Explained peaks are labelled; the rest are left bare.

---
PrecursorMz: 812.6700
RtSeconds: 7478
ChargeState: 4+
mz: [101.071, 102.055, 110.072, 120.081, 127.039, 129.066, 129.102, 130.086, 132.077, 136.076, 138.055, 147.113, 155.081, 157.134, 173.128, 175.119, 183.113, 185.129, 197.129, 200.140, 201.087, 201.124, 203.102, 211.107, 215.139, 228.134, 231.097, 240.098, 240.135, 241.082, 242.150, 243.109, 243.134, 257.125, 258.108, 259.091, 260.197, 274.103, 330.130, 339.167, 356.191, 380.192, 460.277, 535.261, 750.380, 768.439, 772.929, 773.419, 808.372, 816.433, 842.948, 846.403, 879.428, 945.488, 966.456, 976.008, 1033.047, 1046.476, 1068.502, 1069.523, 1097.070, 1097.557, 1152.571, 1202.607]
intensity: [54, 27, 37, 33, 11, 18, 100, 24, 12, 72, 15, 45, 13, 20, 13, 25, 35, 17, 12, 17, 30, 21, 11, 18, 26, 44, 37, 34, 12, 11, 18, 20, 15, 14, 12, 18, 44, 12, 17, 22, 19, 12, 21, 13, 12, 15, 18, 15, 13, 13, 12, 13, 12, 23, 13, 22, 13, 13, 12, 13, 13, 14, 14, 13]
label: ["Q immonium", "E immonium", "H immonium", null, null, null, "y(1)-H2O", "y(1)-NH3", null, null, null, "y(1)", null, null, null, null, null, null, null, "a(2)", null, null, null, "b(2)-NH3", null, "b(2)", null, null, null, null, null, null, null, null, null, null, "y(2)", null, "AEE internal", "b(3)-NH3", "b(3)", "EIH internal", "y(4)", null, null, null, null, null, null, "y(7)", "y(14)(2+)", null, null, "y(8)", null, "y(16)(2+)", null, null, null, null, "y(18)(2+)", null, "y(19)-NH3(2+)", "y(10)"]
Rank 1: LNQQAEELQEIHEIQLQEKEQEVAELK via the M+1 peak
Reliability: good, 90%
Mods: none; Calculated mass: 3245.6416 Da; Intensity explained: 44%; Backbone bonds with an ion: 11 of 26; Protein match: Golgin subfamily A member 4 (GOLGA4, Q13439); Position in protein: 1051-1077; Taxon: Homo sapiens

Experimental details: The sample was taken from Homo sapiens. The sample: strain: ZR-75-1; material: cultured breast cancer cells; health: breast carcinoma cell line; method: label-free LC-MS/MS, Q Exactive. For digestion, trypsin was used. Spectra were acquired by HCD fragmentation.